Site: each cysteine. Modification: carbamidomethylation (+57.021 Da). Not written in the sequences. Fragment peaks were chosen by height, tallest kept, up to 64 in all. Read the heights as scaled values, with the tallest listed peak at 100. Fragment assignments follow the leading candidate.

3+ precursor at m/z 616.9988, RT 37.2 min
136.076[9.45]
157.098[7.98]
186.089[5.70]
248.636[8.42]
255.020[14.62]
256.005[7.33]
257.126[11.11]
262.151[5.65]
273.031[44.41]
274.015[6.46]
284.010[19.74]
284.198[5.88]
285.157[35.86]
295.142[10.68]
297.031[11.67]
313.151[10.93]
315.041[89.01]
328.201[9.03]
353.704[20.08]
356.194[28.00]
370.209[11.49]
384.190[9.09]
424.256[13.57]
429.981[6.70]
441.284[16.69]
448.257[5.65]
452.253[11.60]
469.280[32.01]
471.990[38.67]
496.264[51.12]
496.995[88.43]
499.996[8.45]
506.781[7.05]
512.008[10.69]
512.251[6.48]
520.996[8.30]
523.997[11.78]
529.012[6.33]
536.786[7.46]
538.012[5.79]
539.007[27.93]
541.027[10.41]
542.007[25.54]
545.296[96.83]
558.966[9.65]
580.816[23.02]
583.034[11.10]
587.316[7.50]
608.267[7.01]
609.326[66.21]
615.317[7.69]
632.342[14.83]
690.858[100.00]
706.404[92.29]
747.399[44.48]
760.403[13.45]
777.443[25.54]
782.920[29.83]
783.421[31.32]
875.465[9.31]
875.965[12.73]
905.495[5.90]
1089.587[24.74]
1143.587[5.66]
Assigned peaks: 262.151 [y(2)] | 496.264 [y(4)] | 248.636 [y(4) 2+] | 706.404 [y(6)] | 353.704 [y(6) 2+] | 777.443 [y(7)] | 905.495 [y(8)] | 1089.587 [y(10)] | 545.296 [y(10) 2+] | 580.816 [y(11) 2+] | 609.326 [y(12) 2+] | 690.858 [y(13) 2+] | 747.399 [y(14) 2+] | 782.920 [y(15) 2+] | 875.465 [y(17) 2+] | 157.098 [b(2)] | 285.157 [b(3)] | 356.194 [b(4)] | 469.280 [b(5)] | 632.342 [b(6)] | 760.403 [b(8)] | 1143.587 [b(12)] | 536.786 [y(10)-NH3 2+] | 452.253 [b(5)-NH3] | 615.317 [b(6)-NH3] | 328.201 [a(4)] | 441.284 [a(5)] | 186.089 [int. GQ] | 257.126 [int. GQA] | 295.142 [int. PSQ-H2O] | 313.151 [int. PSQ] | 370.209 [int. GQAL] | 384.190 [int. APSQ] | 136.076 [Imm-Y] | 783.421 [y(15) 2+ isotope] | 875.965 [y(17) 2+ isotope]
Interpretation: VGQALYGAPSQAPLPHSR
ID confidence: confident, 99%
Lower-ranked matches: nothing close
Modified residues: none
Elemental formula: C82H129N25O24
Share of listed intensity explained: 64%
Bond coverage: 13 of 17
Source protein: Coiled-coil domain-containing protein 120 (CCDC120, Q96HB5)
Protein positions: 597-614
Neutral mass: 1847.975 Da
Residues the ladder does not order: P9-S10, P13-L14, P15-H16, S17-R18

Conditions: Sample from Homo sapiens. Fragmentation = HCD.